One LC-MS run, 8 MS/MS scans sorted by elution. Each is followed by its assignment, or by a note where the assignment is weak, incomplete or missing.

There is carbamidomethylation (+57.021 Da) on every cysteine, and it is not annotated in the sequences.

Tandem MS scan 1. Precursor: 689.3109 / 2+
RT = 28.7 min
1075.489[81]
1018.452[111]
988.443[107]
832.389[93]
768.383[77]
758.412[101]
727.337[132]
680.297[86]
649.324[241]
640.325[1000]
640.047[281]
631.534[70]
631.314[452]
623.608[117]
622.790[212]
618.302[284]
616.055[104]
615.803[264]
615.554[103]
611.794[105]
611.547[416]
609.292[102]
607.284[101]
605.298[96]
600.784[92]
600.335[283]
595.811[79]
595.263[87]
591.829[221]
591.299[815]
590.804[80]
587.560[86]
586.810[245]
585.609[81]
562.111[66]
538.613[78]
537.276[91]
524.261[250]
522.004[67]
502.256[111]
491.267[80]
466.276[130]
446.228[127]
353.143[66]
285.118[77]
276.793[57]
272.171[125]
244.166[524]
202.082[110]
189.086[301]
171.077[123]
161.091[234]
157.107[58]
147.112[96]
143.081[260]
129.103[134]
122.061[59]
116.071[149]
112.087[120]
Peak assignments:
p-H3PO4++: 640.325
y(2)+: 244.166
b(2)+: 189.086
a(2)+: 161.091
y(1)-H2O+: 129.103
y(6)+: 727.337
b(2)-H2O+: 171.077
y(8)+: 988.443
y(1)+: 147.112
y(10)++: 595.263
p-H2O++: 680.297
y(9)+: 1075.489
b(3)-H2O+: 285.118
Best candidate: STNSNFSKTS[Phospho]PK - moderate, 70%; or STNSNFS[Phospho]KTSPK - very weak, 10%; or STNSNFSKT[Phospho]SPK - very weak, 10%

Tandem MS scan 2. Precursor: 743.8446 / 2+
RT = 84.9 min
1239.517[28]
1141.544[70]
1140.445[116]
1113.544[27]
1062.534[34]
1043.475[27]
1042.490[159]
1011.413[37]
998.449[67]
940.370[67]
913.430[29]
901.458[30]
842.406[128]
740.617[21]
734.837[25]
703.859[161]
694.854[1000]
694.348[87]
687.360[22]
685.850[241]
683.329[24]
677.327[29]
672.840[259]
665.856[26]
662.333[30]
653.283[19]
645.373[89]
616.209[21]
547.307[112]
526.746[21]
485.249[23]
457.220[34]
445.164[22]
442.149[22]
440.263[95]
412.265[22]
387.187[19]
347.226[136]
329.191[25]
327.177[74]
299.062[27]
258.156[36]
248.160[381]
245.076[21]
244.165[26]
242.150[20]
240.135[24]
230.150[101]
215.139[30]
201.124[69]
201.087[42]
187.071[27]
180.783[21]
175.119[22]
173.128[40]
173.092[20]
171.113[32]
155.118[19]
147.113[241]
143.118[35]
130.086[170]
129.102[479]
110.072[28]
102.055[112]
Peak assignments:
p-H3PO4++: 694.854
y(1)-H2O+: 129.102
y(2)+: 248.160
y(1)+: 147.113
y(1)-NH3+: 130.086
b(10)-H3PO4+: 1042.490
y(3)+: 347.226
b(8)-H3PO4+: 842.406
b(10)+: 1140.445
y(5)+: 547.307
immonium E: 102.055
y(2)-H2O+: 230.150
b(4)-H3PO4+: 440.263
b(3)-H3PO4+: 327.177
b(11)-H3PO4+: 1141.544
int. LS: 201.124
b(8)+: 940.370
int. AE: 201.087
int. LS-CO: 173.128
b(9)+: 1011.413
b(2)+: 258.156
b(9)-H3PO4++: 457.220
y(10)+: 1062.534
y(6)+: 662.333
b(9)-H3PO4+: 913.430
b(11)+: 1239.517
int. DA: 187.071
p-H2O++: 734.837
int. ED: 245.076
int. AE-CO: 173.092
y(7)-H2O++: 387.187
Best candidate: RTS[Phospho]LSAEDAEVTK - strong, 95%

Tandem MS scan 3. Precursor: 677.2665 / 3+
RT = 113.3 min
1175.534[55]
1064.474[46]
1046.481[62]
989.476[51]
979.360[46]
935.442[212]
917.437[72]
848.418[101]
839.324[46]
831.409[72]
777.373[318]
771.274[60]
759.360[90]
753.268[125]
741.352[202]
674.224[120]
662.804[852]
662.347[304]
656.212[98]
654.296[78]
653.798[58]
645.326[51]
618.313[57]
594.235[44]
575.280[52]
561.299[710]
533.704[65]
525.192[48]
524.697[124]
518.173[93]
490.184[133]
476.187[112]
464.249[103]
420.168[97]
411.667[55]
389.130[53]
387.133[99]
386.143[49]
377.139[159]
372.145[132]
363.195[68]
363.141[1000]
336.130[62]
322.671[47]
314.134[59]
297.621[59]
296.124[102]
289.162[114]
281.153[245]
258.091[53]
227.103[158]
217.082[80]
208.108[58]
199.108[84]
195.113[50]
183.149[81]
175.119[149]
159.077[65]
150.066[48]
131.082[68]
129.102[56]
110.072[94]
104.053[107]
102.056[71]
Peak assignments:
y(5)+: 561.299
y(7)+: 777.373
y(6)+: 662.347
y(5)++: 281.153
y(9)+: 935.442
y(1)+: 175.119
b(6)-H3PO4+: 674.224
immonium M: 104.053
y(4)+: 464.249
int. PES-H2O: 296.124
y(8)+: 848.418
int. PCE: 387.133
b(4)+: 518.173
y(7)-H2O+: 759.360
y(9)-H2O+: 917.437
immonium E: 102.056
y(3)+: 363.195
y(10)-H2O+: 1046.481
b(7)-H3PO4+: 771.274
int. PES: 314.134
b(3)+: 389.130
y(6)-NH3+: 645.326
y(6)-H2O++: 322.671
Best candidate: MPCESS[Phospho]PPESADTPTSTR - strong, 85%; or MPCES[Phospho]SPPESADTPTSTR - very weak, 15%

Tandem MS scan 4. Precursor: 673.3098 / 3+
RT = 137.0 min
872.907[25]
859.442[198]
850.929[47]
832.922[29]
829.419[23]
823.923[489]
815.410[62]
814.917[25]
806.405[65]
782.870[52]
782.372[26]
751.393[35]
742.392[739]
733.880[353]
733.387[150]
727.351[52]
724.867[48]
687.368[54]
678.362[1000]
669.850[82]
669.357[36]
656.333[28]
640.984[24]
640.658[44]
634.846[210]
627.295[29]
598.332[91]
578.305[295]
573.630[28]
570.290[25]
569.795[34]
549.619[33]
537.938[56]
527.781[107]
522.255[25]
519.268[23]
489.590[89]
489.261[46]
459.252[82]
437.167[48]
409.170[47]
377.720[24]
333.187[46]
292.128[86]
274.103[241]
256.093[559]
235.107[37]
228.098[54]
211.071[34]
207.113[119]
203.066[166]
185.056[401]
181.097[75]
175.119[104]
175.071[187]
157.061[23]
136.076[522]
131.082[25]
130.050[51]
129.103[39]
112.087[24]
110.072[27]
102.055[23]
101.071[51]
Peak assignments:
y(12)-H3PO4++: 678.362
y(13)-H3PO4++: 742.392
b(3)-H2O+: 256.093
immonium Y: 136.076
y(14)-H3PO4++: 823.923
b(2)-H2O+: 185.056
y(10)-H3PO4++: 578.305
b(3)+: 274.103
y(11)-H3PO4++: 634.846
y(15)-H3PO4++: 859.442
a(2)+: 175.071
b(2)+: 203.066
int. AY-CO: 207.113
y(9)-H3PO4++: 527.781
y(1)+: 175.119
y(6)-H3PO4+: 598.332
int. YQ: 292.128
y(8)-H3PO4++: 459.252
y(13)-NH3++: 782.870
y(12)++: 727.351
immonium Q: 101.071
b(4)+: 437.167
a(4)+: 409.170
y(3)+: 333.187
int. AY: 235.107
y(10)++: 627.295
immonium H: 110.072
y(13)-H2O++: 782.372
y(14)++: 872.907
immonium R-NH3: 112.087
y(7)-H3PO4++: 377.720
Best candidate: DSAYQSITHYRPVS[Phospho]ASR - strong, 95%

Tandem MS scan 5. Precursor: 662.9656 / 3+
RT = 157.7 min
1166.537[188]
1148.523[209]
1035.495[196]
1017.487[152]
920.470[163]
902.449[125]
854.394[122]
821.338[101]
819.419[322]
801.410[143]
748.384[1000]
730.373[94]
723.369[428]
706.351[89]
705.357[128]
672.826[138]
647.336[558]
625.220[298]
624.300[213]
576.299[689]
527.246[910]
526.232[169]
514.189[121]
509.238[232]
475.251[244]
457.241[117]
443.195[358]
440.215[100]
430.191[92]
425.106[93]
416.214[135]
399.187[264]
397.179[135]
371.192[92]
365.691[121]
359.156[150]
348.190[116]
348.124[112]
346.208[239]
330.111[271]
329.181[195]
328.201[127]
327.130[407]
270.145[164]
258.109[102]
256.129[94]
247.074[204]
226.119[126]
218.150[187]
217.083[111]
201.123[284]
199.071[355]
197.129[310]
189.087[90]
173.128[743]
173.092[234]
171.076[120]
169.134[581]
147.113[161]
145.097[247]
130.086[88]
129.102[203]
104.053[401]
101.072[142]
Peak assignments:
y(7)+: 748.384
b(5)-H3PO4+: 527.246
a(2)+: 173.128
y(5)+: 576.299
int. PV-CO: 169.134
y(6)+: 647.336
b(7)-H3PO4+: 723.369
immonium M: 104.053
int. PVMD: 443.195
int. DT-H2O: 199.071
y(8)+: 819.419
int. PV: 197.129
b(5)+: 625.220
b(2)+: 201.123
int. MDT-H2O: 330.111
b(4)-H3PO4+: 399.187
int. TA-CO: 145.097
y(4)+: 475.251
y(3)+: 346.208
int. TA: 173.092
b(6)-H3PO4+: 624.300
y(11)-H2O+: 1148.523
int. MD: 247.074
y(1)-H2O+: 129.102
y(10)+: 1035.495
y(3)-NH3+: 329.181
y(11)+: 1166.537
y(2)+: 218.150
b(3)-H3PO4+: 270.145
y(9)+: 920.470
y(1)+: 147.113
y(10)-H2O+: 1017.487
int. TEQ: 359.156
y(8)-H2O+: 801.410
immonium Q: 101.072
y(13)-H2O++: 672.826
y(3)-H2O+: 328.201
int. QP: 226.119
y(7)-H2O++: 365.691
y(4)-H2O+: 457.241
int. MDT: 348.124
int. DT: 217.083
int. EQ: 258.109
b(7)+: 821.338
y(7)-H2O+: 730.373
int. S[Phospho]EQ: 425.106
int. ATEQ: 430.191
int. DT-CO: 189.087
y(1)-NH3+: 130.086
Best candidate: SLS[Phospho]EQPVMDTATATEQAK - strong, 90%; or S[Phospho]LSEQPVMDTATATEQAK - very weak, 10%

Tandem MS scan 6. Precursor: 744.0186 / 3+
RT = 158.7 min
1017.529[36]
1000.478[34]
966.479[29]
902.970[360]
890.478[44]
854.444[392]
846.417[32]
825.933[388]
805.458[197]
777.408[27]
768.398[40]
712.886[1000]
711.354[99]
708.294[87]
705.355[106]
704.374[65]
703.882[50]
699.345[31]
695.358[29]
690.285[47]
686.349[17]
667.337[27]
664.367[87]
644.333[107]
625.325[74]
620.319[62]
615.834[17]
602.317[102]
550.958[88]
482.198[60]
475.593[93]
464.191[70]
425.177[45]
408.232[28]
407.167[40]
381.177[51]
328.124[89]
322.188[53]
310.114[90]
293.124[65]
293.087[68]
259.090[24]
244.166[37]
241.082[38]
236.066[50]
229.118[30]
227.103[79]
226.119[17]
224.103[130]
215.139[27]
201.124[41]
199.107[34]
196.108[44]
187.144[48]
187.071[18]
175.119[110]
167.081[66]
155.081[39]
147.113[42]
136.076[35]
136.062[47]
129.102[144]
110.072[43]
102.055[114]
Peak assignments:
y(13)++: 712.886
y(16)++: 854.444
y(15)++: 825.933
y(17)++: 902.970
y(7)+: 805.458
immonium E: 102.055
y(1)+: 175.119
p-H3PO4+++: 711.354
b(5)-H3PO4+: 328.124
b(9)-H3PO4+: 708.294
int. PE: 227.103
y(13)-NH3++: 704.374
int. PPGRPD: 620.319
b(7)-H3PO4+: 482.198
int. PGPE: 381.177
y(13)-H2O++: 703.882
b(6)-H3PO4+: 425.177
int. SL: 201.124
y(14)-H2O++: 768.398
int. PG: 155.081
y(9)+: 1017.529
immonium Y: 136.076
int. PE-CO: 199.107
int. PPGR: 408.232
y(14)++: 777.408
y(11)++: 615.834
Best candidate: GGSGS[Phospho]PGPEPPGRPDGPSLLYR - moderate, 70%; or GGS[Phospho]GSPGPEPPGRPDGPSLLYR - very weak, 20%

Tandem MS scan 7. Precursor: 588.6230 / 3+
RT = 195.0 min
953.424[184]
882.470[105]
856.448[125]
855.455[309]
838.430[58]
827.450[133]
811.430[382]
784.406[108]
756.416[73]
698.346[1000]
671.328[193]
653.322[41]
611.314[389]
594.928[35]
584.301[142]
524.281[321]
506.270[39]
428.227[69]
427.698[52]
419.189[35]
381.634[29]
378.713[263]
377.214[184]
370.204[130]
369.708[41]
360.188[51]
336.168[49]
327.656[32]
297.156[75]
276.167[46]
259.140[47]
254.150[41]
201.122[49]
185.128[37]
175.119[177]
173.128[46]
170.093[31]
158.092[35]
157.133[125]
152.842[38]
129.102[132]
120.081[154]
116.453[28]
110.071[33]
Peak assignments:
y(6)+: 698.346
y(5)+: 611.314
y(7)+: 811.430
y(4)+: 524.281
b(8)-H3PO4+: 855.455
b(6)-H3PO4+: 671.328
y(3)+: 377.214
b(8)+: 953.424
y(1)+: 175.119
immonium F: 120.081
b(5)-H3PO4+: 584.301
int. LA-CO: 157.133
b(7)-H3PO4+: 784.406
y(8)+: 882.470
y(5)-H2O++: 297.156
b(8)-H3PO4++: 428.227
y(3)-NH3+: 360.188
int. SL: 201.122
b(6)-H3PO4++: 336.168
y(2)-NH3+: 259.140
int. SL-CO: 173.128
y(2)+: 276.167
y(4)-H2O+: 506.270
int. LA: 185.128
y(1)-NH3+: 158.092
Best candidate: NMRLS[Phospho]SLALSSFTTR - moderate, 75%; or NMRLSS[Phospho]LALSSFTTR - very weak, 25%

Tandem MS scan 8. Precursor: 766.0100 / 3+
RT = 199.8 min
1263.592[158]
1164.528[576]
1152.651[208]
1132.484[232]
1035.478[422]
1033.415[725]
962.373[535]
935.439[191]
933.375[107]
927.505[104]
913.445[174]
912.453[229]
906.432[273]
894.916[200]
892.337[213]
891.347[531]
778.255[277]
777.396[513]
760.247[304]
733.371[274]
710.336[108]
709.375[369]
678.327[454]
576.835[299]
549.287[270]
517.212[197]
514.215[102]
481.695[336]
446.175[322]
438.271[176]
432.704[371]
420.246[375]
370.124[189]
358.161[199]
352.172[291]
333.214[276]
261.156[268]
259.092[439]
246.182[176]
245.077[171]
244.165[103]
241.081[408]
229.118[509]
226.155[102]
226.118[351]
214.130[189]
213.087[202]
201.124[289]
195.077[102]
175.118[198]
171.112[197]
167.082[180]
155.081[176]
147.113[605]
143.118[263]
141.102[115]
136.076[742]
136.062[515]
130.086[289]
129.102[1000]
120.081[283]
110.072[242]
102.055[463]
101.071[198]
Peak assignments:
y(1)-H2O+: 129.102
immonium Y: 136.076
b(9)+: 1033.415
y(1)+: 147.113
y(10)+: 1164.528
b(8)+: 962.373
b(7)+: 891.347
y(7)+: 777.396
int. VE: 229.118
immonium E: 102.055
y(6)+: 678.327
int. EE: 259.092
y(9)+: 1035.478
int. EE-H2O: 241.081
y(4)+: 420.246
b(8)-H3PO4++: 432.704
b(8)++: 481.695
b(7)++: 446.175
b(6)-H2O+: 760.247
y(1)-NH3+: 130.086
int. VE-CO: 201.124
b(6)+: 778.255
y(3)+: 333.214
y(8)+: 906.432
y(5)+: 549.287
int. AV-CO: 143.118
b(10)+: 1132.484
int. VEE: 358.161
int. AV: 171.112
b(9)++: 517.212
b(9)-H3PO4+: 935.439
b(2)+: 214.130
y(2)+: 246.182
y(11)+: 1263.592
Best candidate: RGS[Phospho]M[Oxidation]SYLAAVEEEVEESSVK - weak, 45%; or RGSM[Oxidation]SY[Phospho]LAAVEEEVEESSVK - very weak, 30%; or RGSM[Oxidation]S[Phospho]YLAAVEEEVEESSVK - very weak, 25%

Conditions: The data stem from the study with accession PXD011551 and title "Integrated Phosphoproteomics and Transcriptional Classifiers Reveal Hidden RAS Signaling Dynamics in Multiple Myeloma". Source organism: Homo sapiens. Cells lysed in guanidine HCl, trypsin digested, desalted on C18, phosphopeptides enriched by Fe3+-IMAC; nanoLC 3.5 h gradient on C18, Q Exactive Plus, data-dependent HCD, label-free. Digestion protease: trypsin. Measured on Q Exactive Plus (HCD).